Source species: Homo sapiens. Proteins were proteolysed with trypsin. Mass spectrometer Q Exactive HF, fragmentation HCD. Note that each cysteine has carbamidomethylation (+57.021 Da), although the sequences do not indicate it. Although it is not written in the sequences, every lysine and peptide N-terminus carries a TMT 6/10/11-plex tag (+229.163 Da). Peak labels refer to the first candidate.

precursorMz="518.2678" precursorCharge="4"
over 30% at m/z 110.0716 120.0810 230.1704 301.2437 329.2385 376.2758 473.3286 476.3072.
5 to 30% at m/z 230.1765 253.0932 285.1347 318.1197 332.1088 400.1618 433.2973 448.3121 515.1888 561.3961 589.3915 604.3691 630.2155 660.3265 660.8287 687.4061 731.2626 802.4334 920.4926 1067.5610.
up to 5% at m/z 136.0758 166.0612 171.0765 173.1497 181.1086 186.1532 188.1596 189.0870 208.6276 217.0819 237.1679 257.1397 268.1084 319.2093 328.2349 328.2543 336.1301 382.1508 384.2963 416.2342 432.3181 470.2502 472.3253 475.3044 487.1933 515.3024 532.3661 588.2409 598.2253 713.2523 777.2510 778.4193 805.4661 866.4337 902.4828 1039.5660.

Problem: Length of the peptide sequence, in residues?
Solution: Number of residues: 13.

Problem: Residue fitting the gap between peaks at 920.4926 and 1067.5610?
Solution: Observed 147.0684, residue mass 147.0684, matched to phenylalanine (F).

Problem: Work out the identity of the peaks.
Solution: 376.2758 y1 +K, 473.3286 y2 +P, 237.1679 y2++, 604.3691 y3 +M, 866.4337 y5 +DM[Oxidation], 329.2385 b1 +V, 476.3072 b2 +F, 589.3915 b3 +I, 805.4661 b5 +TD, 920.4926 b6 +D, 1067.5610 b7 +F, 660.3265 b9++ +HD, 687.4061 y4-CH4SO, 802.4334 y5-CH4SO, 902.4828 b6-H2O, 301.2437 a1, 448.3121 a2, 561.3961 a3, 1039.5660 a7, 189.0870 internal-TD-CO, 217.0819 internal-TD, 253.0932 internal-HD, 257.1397 internal-FH-CO, 285.1347 internal-FH, 332.1088 internal-TDD, 400.1618 internal-DFH, 515.1888 internal-DDFH, 110.0716 H immonium, 120.0810 F immonium, 230.1704 whole tag, 660.8287 b9++ isotope

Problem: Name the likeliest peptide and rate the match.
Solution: VFITDDFHDM[Oxidation]MPK
Certainty: 0.98

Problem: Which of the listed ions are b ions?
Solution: b1, b2, b3, b5, b6, b7 and b9.